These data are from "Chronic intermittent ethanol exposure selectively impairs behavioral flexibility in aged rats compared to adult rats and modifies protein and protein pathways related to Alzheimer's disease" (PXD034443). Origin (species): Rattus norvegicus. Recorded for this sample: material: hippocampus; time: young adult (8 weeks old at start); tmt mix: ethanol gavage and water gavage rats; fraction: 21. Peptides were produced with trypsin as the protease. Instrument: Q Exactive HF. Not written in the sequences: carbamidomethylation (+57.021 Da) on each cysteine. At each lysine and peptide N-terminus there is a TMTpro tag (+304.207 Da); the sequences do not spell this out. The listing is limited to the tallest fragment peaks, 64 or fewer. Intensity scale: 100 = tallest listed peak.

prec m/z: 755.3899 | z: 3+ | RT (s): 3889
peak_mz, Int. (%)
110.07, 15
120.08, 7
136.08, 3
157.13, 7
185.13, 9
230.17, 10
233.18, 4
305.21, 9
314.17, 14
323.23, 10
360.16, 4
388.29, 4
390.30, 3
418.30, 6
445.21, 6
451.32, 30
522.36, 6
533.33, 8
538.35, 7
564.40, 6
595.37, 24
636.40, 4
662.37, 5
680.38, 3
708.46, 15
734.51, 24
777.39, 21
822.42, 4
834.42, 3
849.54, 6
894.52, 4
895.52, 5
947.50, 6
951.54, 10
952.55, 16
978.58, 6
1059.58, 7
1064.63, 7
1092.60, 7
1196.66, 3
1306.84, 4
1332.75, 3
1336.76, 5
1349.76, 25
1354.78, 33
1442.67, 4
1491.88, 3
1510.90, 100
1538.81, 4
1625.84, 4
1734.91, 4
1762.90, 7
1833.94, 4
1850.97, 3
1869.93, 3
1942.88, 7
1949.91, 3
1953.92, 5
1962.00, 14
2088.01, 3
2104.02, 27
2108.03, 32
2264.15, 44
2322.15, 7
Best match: YSSVYGASVSDEELK and a sodium ion in place of a proton (+21.982 Da), position not fixed by the fragments
Confidence: speculative
Alternatives: IMGNSTQCMRGCIK, speculative
Different peptides fit this precursor.
Fragment matches for the leading candidate:
y1	451.32
y2	564.40
b11	1442.67
precursor	2264.15
immonium Y	136.08
intact tag	305.21